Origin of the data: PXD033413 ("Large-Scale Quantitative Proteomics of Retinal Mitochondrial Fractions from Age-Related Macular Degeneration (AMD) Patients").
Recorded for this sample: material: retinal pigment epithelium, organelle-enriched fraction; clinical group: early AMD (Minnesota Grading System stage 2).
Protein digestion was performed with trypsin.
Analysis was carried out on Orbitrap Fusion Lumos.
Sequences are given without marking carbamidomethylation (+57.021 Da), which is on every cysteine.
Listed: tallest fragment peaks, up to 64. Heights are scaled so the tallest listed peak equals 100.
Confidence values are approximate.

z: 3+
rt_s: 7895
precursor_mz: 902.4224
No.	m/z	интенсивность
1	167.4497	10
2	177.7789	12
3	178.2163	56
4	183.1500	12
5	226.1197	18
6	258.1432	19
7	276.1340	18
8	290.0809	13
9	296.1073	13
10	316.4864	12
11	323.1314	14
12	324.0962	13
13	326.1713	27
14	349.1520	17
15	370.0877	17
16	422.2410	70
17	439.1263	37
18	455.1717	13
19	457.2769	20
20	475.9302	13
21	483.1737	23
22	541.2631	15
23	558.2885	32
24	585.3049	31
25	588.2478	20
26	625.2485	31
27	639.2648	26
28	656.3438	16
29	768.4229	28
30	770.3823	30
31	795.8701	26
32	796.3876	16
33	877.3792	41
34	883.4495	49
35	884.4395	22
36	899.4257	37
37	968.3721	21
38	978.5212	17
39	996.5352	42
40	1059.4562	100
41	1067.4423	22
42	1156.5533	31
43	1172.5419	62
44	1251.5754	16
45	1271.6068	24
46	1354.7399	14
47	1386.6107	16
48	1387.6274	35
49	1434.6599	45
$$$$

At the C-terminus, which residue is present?
Lysine [K].

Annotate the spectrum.
422.2410 [y3], 585.3049 [y4], 656.3438 [y5], 770.3823 [y6], 899.4257 [y7], 1059.4562 [y8], 1172.5419 [y9], 1271.6068 [y10], 558.2885 [b5], 768.4229 [b7], 883.4495 [b8], 996.5352 [b9], 1156.5533 [b10], 1434.6599 [b12], 258.1432 [y2-NH3], 226.1197 [b2-H2O], 541.2631 [b5-NH3], 978.5212 [b9-H2O], 276.1340 [FQ internal], 290.0809 [CE internal], 326.1713 [PLD internal], 349.1520 [NAY internal], 439.1263 [CYD internal]

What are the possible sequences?
DKLSNPLDICYDVLCENAYFQK
Est. probability: 99%

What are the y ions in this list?
y3, y4, y5, y6, y7, y8, y9 and y10.

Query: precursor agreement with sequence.
The error is -2.2 ppm, given a calculated m/z of 902.4244.

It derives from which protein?
WD repeat-containing protein 11 (WDR11, Q9BZH6), residues 957 to 978.

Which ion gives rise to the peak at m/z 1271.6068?
m/z 1271.6068 is labelled y10, which refers to the last 10 residues (VLCENAYFQK), charge 1+.